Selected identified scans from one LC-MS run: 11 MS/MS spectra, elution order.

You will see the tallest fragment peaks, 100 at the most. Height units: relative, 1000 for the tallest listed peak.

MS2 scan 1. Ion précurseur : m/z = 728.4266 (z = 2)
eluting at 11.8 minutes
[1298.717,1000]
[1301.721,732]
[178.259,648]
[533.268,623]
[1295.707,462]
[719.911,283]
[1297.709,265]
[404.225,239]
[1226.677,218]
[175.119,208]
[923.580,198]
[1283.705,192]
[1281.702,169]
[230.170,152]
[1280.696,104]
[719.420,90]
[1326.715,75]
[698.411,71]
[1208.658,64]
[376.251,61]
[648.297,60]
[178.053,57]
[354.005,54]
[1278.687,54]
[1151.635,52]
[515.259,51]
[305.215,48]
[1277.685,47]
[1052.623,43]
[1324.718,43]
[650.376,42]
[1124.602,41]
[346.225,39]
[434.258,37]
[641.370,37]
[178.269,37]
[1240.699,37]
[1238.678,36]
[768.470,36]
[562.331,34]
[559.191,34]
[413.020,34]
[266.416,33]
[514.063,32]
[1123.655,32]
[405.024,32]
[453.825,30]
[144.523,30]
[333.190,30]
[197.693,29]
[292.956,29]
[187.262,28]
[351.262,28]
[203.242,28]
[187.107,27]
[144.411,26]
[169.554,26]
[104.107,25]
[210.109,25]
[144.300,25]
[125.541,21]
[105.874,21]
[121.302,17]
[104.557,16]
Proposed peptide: (tmtpro)-AK(tmtpro)DEASAR
Probability: 99%
Modified residues: a TMTpro tag on the N-terminus and a TMTpro tag on K2
Precursor error: +3.3 ppm
Organism: Mus musculus
Peak identities:
y5: 533.268
parent-NH3(2+): 719.911
y4: 404.225
y1: 175.119
b3: 923.580
parent-H2O(2+): 719.420
b1: 376.251
y6: 648.297
y5-H2O: 515.259
intact tag: 305.215
b4: 1052.623
b7(2+): 641.370
b5(2+): 562.331
b5: 1123.655
y3: 333.190

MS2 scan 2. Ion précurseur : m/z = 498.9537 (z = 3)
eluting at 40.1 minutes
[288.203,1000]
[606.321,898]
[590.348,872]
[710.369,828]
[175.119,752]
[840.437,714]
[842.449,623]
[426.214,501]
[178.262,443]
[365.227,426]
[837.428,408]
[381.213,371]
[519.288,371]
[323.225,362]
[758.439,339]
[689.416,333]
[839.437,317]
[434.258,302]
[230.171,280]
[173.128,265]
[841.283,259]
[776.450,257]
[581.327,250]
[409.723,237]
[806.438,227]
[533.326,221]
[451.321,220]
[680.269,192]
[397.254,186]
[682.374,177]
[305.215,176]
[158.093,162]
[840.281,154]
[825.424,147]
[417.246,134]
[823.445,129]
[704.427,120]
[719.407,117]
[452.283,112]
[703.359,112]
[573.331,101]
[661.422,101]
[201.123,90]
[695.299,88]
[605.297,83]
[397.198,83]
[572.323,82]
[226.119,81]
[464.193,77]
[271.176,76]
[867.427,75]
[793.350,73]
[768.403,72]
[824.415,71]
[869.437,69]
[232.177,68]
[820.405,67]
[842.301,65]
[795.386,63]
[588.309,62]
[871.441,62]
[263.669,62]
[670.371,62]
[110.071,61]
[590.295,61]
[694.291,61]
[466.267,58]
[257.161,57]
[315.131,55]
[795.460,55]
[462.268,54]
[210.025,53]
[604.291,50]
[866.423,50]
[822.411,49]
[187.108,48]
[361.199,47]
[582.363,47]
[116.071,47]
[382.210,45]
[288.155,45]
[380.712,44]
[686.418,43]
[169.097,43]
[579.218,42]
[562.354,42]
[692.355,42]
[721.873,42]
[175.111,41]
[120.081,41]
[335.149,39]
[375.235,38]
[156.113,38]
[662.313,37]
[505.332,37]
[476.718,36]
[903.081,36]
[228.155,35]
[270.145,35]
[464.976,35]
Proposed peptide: (tmtpro)-EVGVSISGSTVR
Probability: 99%
Modified residues: a TMTpro tag on the N-terminus
Precursor error: +1.2 ppm
Organism: Mus musculus
Peak identities:
y6: 606.321
b3: 590.348
y1: 175.119
y5: 519.288
b5-H2O: 758.439
b4: 689.416
b1: 434.258
b5: 776.450
y8: 806.438
b2: 533.326
intact tag: 305.215
y1-NH3: 158.093
y7: 719.407
a4: 661.422
y6-H2O: 588.309
y2-NH3: 257.161
y4: 462.268
SIS internal: 288.155
a3: 562.354
y3: 375.235
a2: 505.332
SIS-H2O internal: 270.145
Probably co-isolated: (tmtpro)-AAGSLLTDEC(cam)R (3+), giving y2 335.149, y3 464.193, y4 579.218, y5 680.269, b5 704.427, y6 793.350

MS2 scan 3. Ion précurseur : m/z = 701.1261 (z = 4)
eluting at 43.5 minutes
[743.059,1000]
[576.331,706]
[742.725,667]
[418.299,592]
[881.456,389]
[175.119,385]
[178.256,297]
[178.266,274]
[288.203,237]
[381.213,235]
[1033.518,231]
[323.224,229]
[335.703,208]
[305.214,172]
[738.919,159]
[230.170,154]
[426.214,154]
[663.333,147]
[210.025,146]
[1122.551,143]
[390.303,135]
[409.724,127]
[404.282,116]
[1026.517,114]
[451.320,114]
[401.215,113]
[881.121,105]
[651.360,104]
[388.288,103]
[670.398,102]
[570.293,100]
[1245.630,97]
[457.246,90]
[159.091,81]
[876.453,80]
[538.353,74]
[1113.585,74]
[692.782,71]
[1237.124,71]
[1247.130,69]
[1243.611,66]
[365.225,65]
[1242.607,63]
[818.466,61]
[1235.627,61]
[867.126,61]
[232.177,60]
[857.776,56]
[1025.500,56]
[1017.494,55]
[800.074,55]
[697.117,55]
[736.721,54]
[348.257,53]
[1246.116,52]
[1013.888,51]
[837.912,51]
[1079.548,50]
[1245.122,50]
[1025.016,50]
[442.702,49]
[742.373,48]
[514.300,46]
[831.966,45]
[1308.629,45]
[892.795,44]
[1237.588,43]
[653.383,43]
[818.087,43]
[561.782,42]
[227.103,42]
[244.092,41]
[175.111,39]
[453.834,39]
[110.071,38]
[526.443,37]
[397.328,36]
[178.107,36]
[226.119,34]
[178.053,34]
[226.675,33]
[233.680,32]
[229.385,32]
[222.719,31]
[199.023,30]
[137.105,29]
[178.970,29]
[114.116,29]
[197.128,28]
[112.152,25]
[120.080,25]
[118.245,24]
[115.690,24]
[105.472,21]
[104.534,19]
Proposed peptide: (tmtpro)-VGDPQK(tmtpro)NEWPEQDRLPER
Probability: 99%
Modified residues: a TMTpro tag on the N-terminus and a TMTpro tag on K6
Precursor error: -0.0 ppm
Organism: Mus musculus
Peak identities:
y15(3+) iso1: 743.059
b3: 576.331
y15(3+): 742.725
y1: 175.119
y5(2+): 335.703
intact tag: 305.214
b8(2+): 738.919
y10(2+): 663.333
y9-NH3: 1122.551
b1: 404.282
y3: 401.215
y5: 670.398
y9(2+): 570.293
y7(2+): 457.246
Imm-W: 159.091
b17(3+): 876.453
y15(2+): 1113.585
y8-NH3: 1025.500
y17(3+): 800.074
y4: 514.300
b9(2+): 831.966
y10-NH3: 1308.629
y9-NH3(2+): 561.782

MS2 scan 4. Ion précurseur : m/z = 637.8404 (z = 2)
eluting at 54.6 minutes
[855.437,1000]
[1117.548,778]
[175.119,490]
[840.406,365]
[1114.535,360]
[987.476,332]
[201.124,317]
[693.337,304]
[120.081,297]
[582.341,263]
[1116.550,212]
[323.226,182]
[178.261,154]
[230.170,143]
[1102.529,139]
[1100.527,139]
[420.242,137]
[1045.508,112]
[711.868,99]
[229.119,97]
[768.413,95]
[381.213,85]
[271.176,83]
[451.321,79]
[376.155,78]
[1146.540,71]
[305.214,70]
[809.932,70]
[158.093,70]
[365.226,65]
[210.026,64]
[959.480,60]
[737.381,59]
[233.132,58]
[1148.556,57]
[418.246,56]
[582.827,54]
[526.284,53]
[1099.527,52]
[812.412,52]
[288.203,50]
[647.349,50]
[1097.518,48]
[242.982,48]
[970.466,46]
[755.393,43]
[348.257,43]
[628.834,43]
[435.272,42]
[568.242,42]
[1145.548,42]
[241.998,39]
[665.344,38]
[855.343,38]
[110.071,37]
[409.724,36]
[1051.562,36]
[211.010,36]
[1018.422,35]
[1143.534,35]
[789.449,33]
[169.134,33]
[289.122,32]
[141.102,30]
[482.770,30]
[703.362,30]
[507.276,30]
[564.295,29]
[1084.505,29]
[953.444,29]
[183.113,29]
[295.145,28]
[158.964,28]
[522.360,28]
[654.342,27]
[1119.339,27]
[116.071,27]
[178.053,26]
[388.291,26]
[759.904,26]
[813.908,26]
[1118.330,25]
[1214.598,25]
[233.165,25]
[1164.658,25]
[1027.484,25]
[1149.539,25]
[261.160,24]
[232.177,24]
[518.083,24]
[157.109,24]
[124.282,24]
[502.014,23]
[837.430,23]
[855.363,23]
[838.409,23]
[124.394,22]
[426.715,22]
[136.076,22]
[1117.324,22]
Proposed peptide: (tmtpro)-DSGEFFIR
Probability: 99%
Modified residues: a TMTpro tag on the N-terminus
Precursor error: +2.7 ppm
Organism: Mus musculus
Peak identities:
y7: 855.437
y1: 175.119
b5: 840.406
b6: 987.476
b4: 693.337
Imm-F: 120.081
y4: 582.341
b1: 420.242
y2-NH3: 271.176
intact tag: 305.214
y1-NH3: 158.093
a6: 959.480
y3-NH3: 418.246
a5: 812.412
y2: 288.203
parent-H2O(2+): 628.834
y3: 435.272
a4: 665.344
b2: 507.276
b3: 564.295
FF internal: 295.145
FI-CO internal: 233.165
FI internal: 261.160
y1-H2O: 157.109
y7-H2O: 837.430
y7-NH3: 838.409

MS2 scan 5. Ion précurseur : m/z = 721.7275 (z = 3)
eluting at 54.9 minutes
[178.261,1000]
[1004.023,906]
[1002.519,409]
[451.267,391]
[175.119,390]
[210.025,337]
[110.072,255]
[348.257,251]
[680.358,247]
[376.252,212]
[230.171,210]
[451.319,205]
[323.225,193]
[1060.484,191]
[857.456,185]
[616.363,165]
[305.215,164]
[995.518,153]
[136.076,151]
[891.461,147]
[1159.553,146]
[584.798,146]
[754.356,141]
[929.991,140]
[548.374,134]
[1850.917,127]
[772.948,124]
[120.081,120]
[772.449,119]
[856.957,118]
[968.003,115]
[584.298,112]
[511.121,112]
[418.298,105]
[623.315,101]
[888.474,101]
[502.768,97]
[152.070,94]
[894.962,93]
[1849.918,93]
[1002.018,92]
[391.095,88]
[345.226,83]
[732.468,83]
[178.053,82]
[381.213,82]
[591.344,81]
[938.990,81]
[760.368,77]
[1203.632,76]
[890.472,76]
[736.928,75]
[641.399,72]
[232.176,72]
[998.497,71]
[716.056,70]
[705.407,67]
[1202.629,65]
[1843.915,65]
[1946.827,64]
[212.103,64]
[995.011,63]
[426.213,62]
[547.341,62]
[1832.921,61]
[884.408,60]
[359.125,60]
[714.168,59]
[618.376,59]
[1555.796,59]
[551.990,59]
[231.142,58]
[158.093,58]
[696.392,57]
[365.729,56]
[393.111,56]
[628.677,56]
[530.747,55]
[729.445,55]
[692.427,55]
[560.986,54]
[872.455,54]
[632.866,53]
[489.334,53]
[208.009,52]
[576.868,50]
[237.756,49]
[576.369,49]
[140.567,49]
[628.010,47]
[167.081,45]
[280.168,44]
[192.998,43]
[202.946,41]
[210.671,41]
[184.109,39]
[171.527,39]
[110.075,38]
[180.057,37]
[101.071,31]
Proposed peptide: (tmtpro)-AIETK(tmtpro)EEMGDYIR
Probability: 99%
Modified residues: a TMTpro tag on the N-terminus and a TMTpro tag on K5
Precursor error: +3.1 ppm
Organism: Mus musculus
Peak identities:
y3: 451.267
y1: 175.119
a1: 348.257
b1: 376.252
b10(2+) iso1: 857.456
intact tag: 305.215
Imm-Y: 136.076
y6: 754.356
b10(2+): 856.957
y5: 623.315
parent-NH3(3+): 716.056
b7(2+): 705.407
b3: 618.376
y1-NH3: 158.093
b2: 489.334
b5(2+) iso1: 576.868
b5(2+): 576.369

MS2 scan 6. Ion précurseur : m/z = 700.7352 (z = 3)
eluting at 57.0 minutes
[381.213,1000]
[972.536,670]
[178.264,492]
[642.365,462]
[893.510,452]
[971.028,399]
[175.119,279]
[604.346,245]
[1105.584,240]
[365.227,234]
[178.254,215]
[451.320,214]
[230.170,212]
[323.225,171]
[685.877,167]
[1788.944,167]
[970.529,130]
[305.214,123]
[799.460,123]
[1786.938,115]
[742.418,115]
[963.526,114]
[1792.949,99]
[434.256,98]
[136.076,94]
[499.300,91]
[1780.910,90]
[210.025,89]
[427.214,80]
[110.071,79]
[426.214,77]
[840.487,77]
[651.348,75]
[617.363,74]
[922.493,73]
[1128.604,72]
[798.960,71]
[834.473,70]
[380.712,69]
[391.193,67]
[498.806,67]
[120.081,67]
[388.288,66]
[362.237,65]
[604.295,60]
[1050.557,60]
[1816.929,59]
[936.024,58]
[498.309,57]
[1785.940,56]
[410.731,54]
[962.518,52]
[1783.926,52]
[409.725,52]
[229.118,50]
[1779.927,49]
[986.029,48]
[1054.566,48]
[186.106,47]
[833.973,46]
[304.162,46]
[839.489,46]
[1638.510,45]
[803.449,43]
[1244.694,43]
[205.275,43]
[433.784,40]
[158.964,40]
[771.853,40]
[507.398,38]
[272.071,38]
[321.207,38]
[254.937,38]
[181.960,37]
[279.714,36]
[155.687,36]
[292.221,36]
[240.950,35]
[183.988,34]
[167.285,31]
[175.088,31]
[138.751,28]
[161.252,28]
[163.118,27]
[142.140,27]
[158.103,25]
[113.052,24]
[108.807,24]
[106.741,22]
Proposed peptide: (tmtpro)-EK(tmtpro)EPDYILLSER
Probability: 99%
Modified residues: a TMTpro tag on the N-terminus and a TMTpro tag on K2
Precursor error: +3.7 ppm
Organism: Mus musculus
Peak identities:
y7: 893.510
y1: 175.119
b5(2+): 604.346
y9: 1105.584
b6(2+): 685.877
intact tag: 305.214
b8(2+) iso1: 799.460
b7(2+): 742.418
b1: 434.256
Imm-Y: 136.076
y5: 617.363
b8(2+): 798.960
y11(2+) iso1: 834.473
y3: 391.193
b3(2+) iso1: 498.806
b3(2+): 498.309
y11(2+): 833.973
y2: 304.162
b2(2+): 433.784

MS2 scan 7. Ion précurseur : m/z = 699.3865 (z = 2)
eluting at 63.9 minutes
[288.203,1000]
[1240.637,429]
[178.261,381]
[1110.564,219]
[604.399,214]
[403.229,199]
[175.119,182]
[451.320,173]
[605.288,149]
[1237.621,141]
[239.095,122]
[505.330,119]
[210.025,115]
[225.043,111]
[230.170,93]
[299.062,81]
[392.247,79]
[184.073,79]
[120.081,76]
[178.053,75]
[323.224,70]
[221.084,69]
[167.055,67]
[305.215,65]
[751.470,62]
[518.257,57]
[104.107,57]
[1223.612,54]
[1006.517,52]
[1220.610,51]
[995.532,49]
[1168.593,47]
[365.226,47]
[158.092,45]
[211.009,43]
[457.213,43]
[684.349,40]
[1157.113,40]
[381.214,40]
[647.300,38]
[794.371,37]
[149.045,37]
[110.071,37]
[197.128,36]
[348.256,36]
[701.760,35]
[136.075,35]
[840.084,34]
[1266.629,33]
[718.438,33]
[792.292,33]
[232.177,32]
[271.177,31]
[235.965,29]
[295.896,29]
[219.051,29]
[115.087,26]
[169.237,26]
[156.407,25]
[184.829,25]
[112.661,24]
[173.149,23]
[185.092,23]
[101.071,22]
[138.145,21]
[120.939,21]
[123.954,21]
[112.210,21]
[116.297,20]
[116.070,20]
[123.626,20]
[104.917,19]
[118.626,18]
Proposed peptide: (tmtpro)-SLVFEDDLR
Probability: 99%
Modified residues: a TMTpro tag on the N-terminus
Precursor error: +4.4 ppm
Organism: Mus musculus
Peak identities:
y2: 288.203
b7: 1110.564
b3: 604.399
y3: 403.229
y1: 175.119
b2: 505.330
b1: 392.247
Imm-F: 120.081
intact tag: 305.215
b4: 751.470
y4: 518.257
y8: 1006.517
b6: 995.532
y1-NH3: 158.092
y5: 647.300
y6: 794.371
y2-NH3: 271.177

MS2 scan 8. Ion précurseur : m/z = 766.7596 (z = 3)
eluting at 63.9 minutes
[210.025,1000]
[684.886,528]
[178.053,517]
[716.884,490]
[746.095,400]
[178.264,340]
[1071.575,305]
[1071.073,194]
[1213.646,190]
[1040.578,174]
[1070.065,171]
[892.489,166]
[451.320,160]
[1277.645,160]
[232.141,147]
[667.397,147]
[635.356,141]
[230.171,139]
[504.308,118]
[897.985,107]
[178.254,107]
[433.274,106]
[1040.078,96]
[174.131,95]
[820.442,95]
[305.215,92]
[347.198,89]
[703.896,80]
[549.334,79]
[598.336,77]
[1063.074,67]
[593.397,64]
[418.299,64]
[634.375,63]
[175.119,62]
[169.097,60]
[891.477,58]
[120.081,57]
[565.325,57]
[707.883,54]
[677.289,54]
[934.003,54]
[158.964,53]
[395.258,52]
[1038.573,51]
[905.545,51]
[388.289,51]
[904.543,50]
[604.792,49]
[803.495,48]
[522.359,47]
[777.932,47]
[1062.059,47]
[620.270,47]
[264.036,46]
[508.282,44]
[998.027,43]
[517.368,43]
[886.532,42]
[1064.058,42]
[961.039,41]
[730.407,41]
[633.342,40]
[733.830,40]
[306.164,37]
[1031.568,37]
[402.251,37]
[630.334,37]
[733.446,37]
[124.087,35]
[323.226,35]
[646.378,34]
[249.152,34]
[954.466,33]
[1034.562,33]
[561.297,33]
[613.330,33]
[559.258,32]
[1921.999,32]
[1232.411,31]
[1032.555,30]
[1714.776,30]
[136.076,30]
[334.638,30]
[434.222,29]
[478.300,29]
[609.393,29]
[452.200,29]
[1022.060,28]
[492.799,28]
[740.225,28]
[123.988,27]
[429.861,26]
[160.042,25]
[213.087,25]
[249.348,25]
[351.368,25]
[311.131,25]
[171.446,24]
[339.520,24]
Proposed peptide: (tmtpro)-QAPEEK(tmtpro)DFLATVEGR
Probability: 90%
Modified residues: a TMTpro tag on the N-terminus and a TMTpro tag on K6
Precursor error: +2.5 ppm
Organism: Mus musculus
Peak identities:
y8: 892.489
y2: 232.141
b2: 504.308
y13(2+): 897.985
b1: 433.274
intact tag: 305.215
b7(2+): 703.896
y1: 175.119
Imm-F: 120.081
b12-NH3(2+): 961.039
b4: 730.407
b6(2+): 646.378
y5: 561.297

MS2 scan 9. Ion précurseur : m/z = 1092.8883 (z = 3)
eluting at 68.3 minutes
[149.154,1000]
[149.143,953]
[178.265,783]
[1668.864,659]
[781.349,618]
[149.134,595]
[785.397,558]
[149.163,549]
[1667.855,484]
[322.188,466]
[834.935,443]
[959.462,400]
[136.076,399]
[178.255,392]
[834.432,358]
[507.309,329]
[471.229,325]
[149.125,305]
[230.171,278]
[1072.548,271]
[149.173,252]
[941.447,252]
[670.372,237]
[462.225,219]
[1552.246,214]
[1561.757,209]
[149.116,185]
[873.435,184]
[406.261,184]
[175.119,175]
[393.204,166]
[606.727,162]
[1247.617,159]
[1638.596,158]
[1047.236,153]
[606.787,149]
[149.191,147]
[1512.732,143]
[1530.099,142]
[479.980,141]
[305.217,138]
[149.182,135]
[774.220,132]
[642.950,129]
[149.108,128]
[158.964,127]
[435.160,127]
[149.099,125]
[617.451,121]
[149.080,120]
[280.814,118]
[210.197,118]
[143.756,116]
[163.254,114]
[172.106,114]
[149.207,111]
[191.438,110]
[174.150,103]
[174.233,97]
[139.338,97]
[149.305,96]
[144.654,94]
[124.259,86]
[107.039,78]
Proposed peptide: (tmtpro)-TTYDSSLSSYTVPLEK(tmtpro)DNSEEFR
Probability: 90%
Modified residues: a TMTpro tag on the N-terminus and a TMTpro tag on K16
Precursor error: +3.0 ppm
Organism: Mus musculus
Peak identities:
y11 iso1: 1668.864
y6: 781.349
b4: 785.397
y11: 1667.855
y2: 322.188
y11(2+) iso1: 834.935
b6: 959.462
Imm-Y: 136.076
y11(2+): 834.432
b2: 507.309
b7: 1072.548
b6-H2O: 941.447
b3: 670.372
b1: 406.261
y1: 175.119
intact tag: 305.217

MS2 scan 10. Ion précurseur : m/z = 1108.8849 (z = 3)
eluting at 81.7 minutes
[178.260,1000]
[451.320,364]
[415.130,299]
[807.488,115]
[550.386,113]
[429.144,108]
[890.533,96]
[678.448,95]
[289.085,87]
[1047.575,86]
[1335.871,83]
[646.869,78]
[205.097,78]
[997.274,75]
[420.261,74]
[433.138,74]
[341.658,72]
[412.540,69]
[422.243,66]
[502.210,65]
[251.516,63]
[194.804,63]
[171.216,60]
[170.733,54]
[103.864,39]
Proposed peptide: (ac)-MDSGFGSDFGGTGGGK(tmtpro)LDPGAIM(ox)EQVK(tmtpro)
Probability: 90%
Modified residues: acetylation on the N-terminus, a TMTpro tag on K16, oxidation on M23 and a TMTpro tag on K27
Precursor error: +0.9 ppm
Organism: Mus musculus
Peak identities:
y1: 451.320
b4-H2O: 415.130
y4: 807.488
y2: 550.386
y3: 678.448
b2: 289.085
y9(2+): 646.869
b4: 433.138

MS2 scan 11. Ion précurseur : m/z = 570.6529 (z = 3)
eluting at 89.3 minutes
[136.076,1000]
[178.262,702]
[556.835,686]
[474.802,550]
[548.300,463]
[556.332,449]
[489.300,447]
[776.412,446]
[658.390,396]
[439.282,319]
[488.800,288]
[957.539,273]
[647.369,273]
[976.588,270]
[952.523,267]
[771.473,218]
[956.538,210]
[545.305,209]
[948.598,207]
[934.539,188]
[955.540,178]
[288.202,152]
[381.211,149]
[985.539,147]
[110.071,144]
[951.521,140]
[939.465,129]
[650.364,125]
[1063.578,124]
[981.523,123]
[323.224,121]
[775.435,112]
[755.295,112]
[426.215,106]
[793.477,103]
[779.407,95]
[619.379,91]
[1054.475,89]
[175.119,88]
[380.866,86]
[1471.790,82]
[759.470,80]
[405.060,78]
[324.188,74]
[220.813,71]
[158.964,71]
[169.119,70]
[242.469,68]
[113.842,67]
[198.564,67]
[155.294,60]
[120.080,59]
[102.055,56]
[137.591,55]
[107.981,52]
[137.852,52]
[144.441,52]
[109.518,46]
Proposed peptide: (tmtpro)-ENVEYLIQELR
Probability: 99%
Modified residues: a TMTpro tag on the N-terminus
Precursor error: +2.8 ppm
Organism: Mus musculus
Peak identities:
Imm-Y: 136.076
b2: 548.300
b4: 776.412
y5: 658.390
b3: 647.369
y6: 771.473
y4: 545.305
y7: 934.539
y2: 288.202
y8: 1063.578
a3: 619.379
y1: 175.119
Imm-E: 102.055

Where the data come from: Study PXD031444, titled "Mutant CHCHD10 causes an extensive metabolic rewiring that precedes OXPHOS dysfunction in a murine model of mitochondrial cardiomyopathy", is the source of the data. The analysed material came from Mus musculus. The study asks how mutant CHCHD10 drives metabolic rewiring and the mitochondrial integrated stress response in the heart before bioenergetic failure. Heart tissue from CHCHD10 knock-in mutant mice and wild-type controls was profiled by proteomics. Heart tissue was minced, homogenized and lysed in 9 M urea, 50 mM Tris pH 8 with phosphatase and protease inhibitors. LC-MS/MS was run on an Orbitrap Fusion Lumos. The sample: material: heart. For digestion, trypsin was used. Peptides were fragmented with HCD and the spectra were recorded on Orbitrap Fusion Lumos.